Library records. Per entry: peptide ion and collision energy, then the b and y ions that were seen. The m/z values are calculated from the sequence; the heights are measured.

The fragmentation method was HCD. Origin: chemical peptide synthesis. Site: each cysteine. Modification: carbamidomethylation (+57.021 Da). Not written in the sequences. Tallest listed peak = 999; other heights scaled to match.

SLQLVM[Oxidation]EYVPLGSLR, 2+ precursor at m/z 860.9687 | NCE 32
175.119 66 y(1)
201.123 148 b(2)
288.203 21 y(2)
329.182 498 b(3)
375.235 27 y(3)
432.257 78 y(4)
442.266 262 b(4)
541.334 83 b(5)
590.805 13 y(10)++
642.393 999 y(6)
688.370 27 b(6)
741.462 235 y(7)
817.412 35 b(7)
904.525 270 y(8)
980.476 27 b(8)
1033.568 289 y(9)
1079.544 14 b(9)
1180.603 422 y(10)
1279.672 219 y(11)
1392.755 103 y(12)
1520.814 12 y(13)

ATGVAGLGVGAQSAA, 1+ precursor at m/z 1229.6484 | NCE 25
603.310 112 y(7)
660.331 318 y(8)
726.414 173 b(9)
783.436 349 b(10)
830.437 330 y(10)
854.473 168 b(11)
901.474 520 y(11)
982.532 190 b(12)
1000.542 86 y(12)
1057.564 240 y(13)
1069.564 862 b(13)
1140.601 999 b(14)

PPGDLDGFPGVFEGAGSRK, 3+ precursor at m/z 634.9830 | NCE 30
147.113 545 y(1)
288.167 166 y(6)++
303.214 67 y(2)
352.688 136 y(7)++
367.161 91 b(4)
426.222 503 y(8)++
447.267 230 y(4)
518.305 187 y(5)
552.793 449 y(11)++
575.326 999 y(6)
595.272 104 b(6)
626.328 192 y(12)++
652.294 172 b(7)
704.369 771 y(7)
799.362 628 b(8)
851.437 730 y(8)
903.444 294 y(18)++
953.436 565 b(10)
1007.527 116 y(10)
1052.505 340 b(11)

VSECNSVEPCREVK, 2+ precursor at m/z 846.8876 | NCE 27
147.113 100 y(1)
246.181 121 y(2)
689.316 409 y(11)++
724.301 106 b(12)++
753.837 286 y(12)++
773.835 94 b(13)++
788.408 999 y(6)
797.353 330 y(13)++
905.367 166 b(8)
917.451 521 y(7)
1016.519 126 y(8)
1217.594 130 y(10)

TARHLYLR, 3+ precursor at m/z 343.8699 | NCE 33
165.100 24 b(3)++
173.092 62 b(2)
175.119 999 y(1)
233.630 48 b(4)++
288.203 593 y(2)
329.193 263 b(3)
351.208 72 y(5)++
429.259 61 y(6)++
451.266 392 y(3)
464.777 175 y(7)++
466.252 184 b(4)
564.350 178 y(4)
701.409 48 y(5)

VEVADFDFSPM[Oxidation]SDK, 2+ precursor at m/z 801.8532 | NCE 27
147.113 122 y(1)
229.118 999 b(2)
328.187 335 b(3)
349.172 58 y(3)
399.224 107 b(4)
514.251 51 b(5)
593.260 352 y(5)
661.319 62 b(6)
680.292 260 y(6)
827.360 281 y(7)
942.387 303 y(8)
1089.456 254 y(9)
1204.483 396 y(10)
1275.520 409 y(11)
1374.588 195 y(12)

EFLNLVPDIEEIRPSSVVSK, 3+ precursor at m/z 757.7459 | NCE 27
147.113 20 y(1)
234.145 36 y(2)
277.118 133 b(2)
390.202 35 b(3)
504.245 38 b(4)
617.329 51 b(5)
672.380 50 y(12)++
716.398 33 b(6)
729.894 24 y(13)++
778.420 999 y(14)++
827.954 450 y(15)++
833.446 25 b(14)++
884.496 113 y(16)++
941.518 187 y(17)++
998.060 96 y(18)++
1555.833 34 y(14)

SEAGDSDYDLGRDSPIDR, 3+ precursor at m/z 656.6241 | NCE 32
175.119 221 y(1)
217.082 540 b(2)
288.119 111 b(3)
458.236 37 y(8)++
500.283 41 y(4)
514.778 290 y(9)++
572.291 77 y(10)++
587.315 131 y(5)
653.823 208 y(11)++
711.336 126 y(12)++
754.852 481 y(13)++
812.366 198 y(14)++
840.877 431 y(15)++
876.395 999 y(16)++

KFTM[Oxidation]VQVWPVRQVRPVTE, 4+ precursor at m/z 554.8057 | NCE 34
148.060 170 y(1)
262.630 39 b(4)++
276.171 32 b(2)
312.165 22 b(5)++
376.194 44 b(6)++
377.218 47 b(3)
394.231 6 y(10)+++
425.728 11 b(7)++
445.229 20 y(4)
492.783 6 y(8)++
518.768 17 b(8)++
524.254 168 b(4)
539.297 5 b(13)+++
542.317 27 y(9)++
590.844 999 y(10)++
623.322 108 b(5)
647.684 7 y(16)+++
656.705 5 b(16)+++
683.883 490 y(11)++
690.387 12 b(17)+++
700.399 8 y(6)
733.417 425 y(12)++
751.381 68 b(6)
758.908 7 b(12)++
797.447 98 y(13)++
828.457 11 y(7)
846.981 18 y(14)++
850.449 59 b(7)

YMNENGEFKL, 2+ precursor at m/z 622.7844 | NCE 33
132.102 99 y(1)
260.197 394 y(2)
295.111 228 b(2)
407.265 248 y(3)
409.154 80 b(3)
536.308 82 y(4)
538.197 37 b(4)
593.329 167 y(5)
707.372 277 y(6)
836.415 222 y(7)
950.458 999 y(8)
1081.498 381 y(9)

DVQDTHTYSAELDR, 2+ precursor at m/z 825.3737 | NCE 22
175.119 383 y(1)
343.161 152 b(3)
403.230 311 y(3)
458.188 176 b(4)
559.236 369 b(5)
596.783 546 y(10)++
654.297 333 y(11)++
690.342 542 y(6)
696.295 623 b(6)
718.326 999 y(12)++
767.860 821 y(13)++
797.342 490 b(7)
853.405 661 y(7)
954.453 981 y(8)
960.406 192 b(8)
1091.512 670 y(9)
1192.559 446 y(10)
1307.586 382 y(11)
1475.629 192 b(13)

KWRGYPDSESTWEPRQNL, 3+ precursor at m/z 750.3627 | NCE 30
132.102 22 y(1)
246.145 11 y(2)
314.182 43 y(5)++
346.187 16 b(5)++
394.714 10 b(6)++
452.227 111 b(7)++
471.283 17 b(3)
471.743 23 y(7)++
495.743 73 b(8)++
522.267 12 y(8)++
530.305 34 y(4)
560.265 150 b(9)++
603.781 114 b(10)++
627.357 999 y(5)
654.304 107 b(11)++
691.367 91 b(5)
747.344 69 b(12)++
756.400 333 y(6)
779.860 8 y(13)++
811.865 78 b(13)++
903.447 106 b(7)
938.442 25 b(15)++
942.479 351 y(7)
967.953 10 y(16)++
990.479 30 b(8)
1002.472 21 b(16)++
1043.527 120 y(8)
1059.493 35 b(17)++
1060.993 49 y(17)++
1119.522 73 b(9)
1130.559 125 y(9)
1206.554 23 b(10)
1259.601 14 y(10)
1307.601 21 b(11)
1346.634 17 y(11)
1493.681 9 b(12)

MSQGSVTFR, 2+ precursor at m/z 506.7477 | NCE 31
175.119 165 y(1)
219.080 109 b(2)
322.187 70 y(2)
347.138 14 b(3)
397.711 63 y(7)++
423.235 233 y(3)
441.227 29 y(8)++
522.303 148 y(4)
609.336 149 y(5)
666.357 999 y(6)
794.416 416 y(7)
881.448 479 y(8)

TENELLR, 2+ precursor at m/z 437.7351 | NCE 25
175.119 168 y(1)
231.098 366 b(2)
288.203 107 y(2)
322.690 11 y(5)++
345.140 33 b(3)
387.211 50 y(6)++
401.287 165 y(3)
474.183 18 b(4)
530.330 154 y(4)
644.373 999 y(5)
773.415 112 y(6)